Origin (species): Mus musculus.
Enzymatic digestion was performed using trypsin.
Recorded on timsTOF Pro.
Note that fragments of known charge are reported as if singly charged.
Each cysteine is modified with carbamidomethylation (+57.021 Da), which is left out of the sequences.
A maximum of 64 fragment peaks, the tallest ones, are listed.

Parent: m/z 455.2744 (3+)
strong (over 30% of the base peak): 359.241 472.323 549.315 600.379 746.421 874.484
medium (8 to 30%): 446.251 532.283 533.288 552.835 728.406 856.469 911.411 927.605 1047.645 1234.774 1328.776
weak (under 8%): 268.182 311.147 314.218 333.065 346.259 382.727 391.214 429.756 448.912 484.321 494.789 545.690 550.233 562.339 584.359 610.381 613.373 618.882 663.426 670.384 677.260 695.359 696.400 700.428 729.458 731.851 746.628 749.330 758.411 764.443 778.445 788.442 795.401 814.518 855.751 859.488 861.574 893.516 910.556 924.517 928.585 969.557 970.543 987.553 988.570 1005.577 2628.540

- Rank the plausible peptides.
  ELGHLK(+86.04)QLLAR, probable, 90%

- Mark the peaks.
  [(359.24, "y3"), (472.32, "y4"), (532.28, "b5-H2O"), (552.84, "y9-NH3(2+)"), (600.38, "y5"), (746.42, "b6-H2O"), (764.44, "b6"), (814.52, "y6"), (874.48, "b7-H2O"), (910.56, "y7-NH3"), (927.61, "y7"), (987.55, "b8-H2O"), (1005.58, "b8"), (1047.65, "y8-NH3"), (1234.77, "y10")]

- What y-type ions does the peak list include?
  y3, y4, y5, y6, y7 and y10.

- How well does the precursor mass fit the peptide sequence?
  Expected m/z 455.2734; deviation +2.2 ppm.

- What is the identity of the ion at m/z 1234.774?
  The ion y10 accounts for m/z 1234.774: the last 10 residues (LGHLKQLLAR), charge 1+.

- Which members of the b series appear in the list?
  b6 and b8.